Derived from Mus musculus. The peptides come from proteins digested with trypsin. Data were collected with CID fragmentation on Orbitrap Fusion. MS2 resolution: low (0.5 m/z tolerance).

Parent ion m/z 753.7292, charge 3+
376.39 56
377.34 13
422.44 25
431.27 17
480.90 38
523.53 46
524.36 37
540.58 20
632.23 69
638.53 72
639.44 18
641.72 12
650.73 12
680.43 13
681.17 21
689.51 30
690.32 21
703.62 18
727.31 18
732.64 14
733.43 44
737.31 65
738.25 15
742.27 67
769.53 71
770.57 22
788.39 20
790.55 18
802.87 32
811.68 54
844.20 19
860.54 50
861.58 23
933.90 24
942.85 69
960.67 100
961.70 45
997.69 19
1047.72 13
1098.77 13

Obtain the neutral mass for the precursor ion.
2258.166 Da, where the mass equals 3 times (m/z − 1.00728).

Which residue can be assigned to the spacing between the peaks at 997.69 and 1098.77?
Taking the difference yields 101.08, in agreement with threonine (T), residue mass 101.05.

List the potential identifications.
1. [TMT6plex]-NPVYSAVSNTDLMDFK[TMT6plex] - confident

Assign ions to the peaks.
y1 376.39
y1 13C 377.34
y2 523.53
b3 540.58
b10 2+ 632.23
y3 638.53
y3 13C 639.44
y9 2+ 650.73
b11-H2O 2+ 680.43
b11 2+ 689.51
b4 703.62
y4 769.53
y4 13C 770.57
b5 790.55
b13 2+ 811.68
y13 2+ 860.54
b15 2+ 942.85
b7 960.67
b7 13C 961.70
y6 997.69
b8 1047.72
y7 1098.77

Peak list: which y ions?
y1, y2, y3, y4, y6, y7, y9 and y13.